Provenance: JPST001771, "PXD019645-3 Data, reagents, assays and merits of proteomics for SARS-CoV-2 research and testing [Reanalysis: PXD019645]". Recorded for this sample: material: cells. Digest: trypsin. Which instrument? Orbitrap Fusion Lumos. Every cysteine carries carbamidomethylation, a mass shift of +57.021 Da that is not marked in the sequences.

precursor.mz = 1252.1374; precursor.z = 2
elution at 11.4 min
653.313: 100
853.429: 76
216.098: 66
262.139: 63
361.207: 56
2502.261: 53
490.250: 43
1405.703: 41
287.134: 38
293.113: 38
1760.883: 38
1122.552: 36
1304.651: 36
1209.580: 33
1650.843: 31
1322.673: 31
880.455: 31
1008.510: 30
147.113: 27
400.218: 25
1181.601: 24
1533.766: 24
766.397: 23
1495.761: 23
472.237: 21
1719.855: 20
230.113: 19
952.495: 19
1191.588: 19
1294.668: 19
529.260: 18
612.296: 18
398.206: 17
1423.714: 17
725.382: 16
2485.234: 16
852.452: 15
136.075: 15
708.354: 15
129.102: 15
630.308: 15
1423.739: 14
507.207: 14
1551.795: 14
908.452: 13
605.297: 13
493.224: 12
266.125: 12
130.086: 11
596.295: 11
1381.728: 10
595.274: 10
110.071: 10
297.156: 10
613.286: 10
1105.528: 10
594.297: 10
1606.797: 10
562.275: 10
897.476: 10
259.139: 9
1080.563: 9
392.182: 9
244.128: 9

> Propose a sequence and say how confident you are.
NTALETLHQNSITQVSIYEVDK, probability 0.95

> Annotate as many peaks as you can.
y1 147.113; y2 262.139; y3 361.207; y4 490.250; y5 653.313; y6 766.397; y7 853.429; y8 952.495; y9 1080.563; y10 1181.601; y12 1381.728; y13 1495.761; y15 1760.883; b2 216.098; b3 287.134; b4 400.218; b5 529.260; b6 630.308; b8 880.455; b9 1008.510; b10 1122.552; b11 1209.580; b11²⁺ 605.297; b12 1322.673; b13 1423.714; b15 1650.843; y1-H2O 129.102; y1-NH3 130.086; y2-H2O 244.128; y4-H2O 472.237; y14-NH3 1606.797; b6-H2O 612.296; b6-NH3 613.286; b7-H2O 725.382; b10-NH3 1105.528; b11-H2O²⁺ 596.295; b12-H2O 1304.651; b13-H2O 1405.703; b14-H2O 1533.766; b16-H2O 1719.855; a3 259.139; a8 852.452; a12 1294.668; internal TQ 230.113; internal HQ 266.125; internal YE 293.113; internal YEV 392.182; internal YEVD 507.207; H immonium 110.071; Y immonium 136.075